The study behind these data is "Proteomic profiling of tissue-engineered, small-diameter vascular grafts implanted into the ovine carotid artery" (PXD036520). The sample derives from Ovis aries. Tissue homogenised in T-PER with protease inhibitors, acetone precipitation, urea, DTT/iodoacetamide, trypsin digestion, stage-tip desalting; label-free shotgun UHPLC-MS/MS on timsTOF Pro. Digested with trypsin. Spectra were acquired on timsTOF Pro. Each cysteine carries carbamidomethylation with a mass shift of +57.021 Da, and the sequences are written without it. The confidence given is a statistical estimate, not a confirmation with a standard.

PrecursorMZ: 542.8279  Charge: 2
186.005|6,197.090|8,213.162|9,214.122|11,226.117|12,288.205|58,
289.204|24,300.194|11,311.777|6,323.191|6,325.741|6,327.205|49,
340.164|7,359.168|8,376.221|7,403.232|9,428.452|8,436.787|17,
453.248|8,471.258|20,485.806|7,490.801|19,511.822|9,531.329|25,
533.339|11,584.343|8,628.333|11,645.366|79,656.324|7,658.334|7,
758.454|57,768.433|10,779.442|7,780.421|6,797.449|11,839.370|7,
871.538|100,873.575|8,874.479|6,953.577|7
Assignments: 197.090 is b2-NH3 | 213.162 is internal VL | 214.122 is b2 | 288.205 is y2 | 323.191 is y5^2+ | 327.205 is b3 | 403.232 is y3 | 471.258 is internal INKD | 485.806 is y8^2+ | 531.329 is y4 | 628.333 is y5-NH3 | 645.366 is y5 | 758.454 is y6 | 779.442 is b7-H2O | 780.421 is b7-NH3 | 797.449 is b7 | 871.538 is y7 | 953.577 is y8-NH3
Likeliest peptide: NVLINKDIR
How sure: 99%
Modified residues: none
Theoretical neutral mass: 1083.6400 Da
Intensity explained: 69%
Cleavages seen: 7 of 8
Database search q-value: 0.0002
Residues whose order the peaks leave open: I8-R9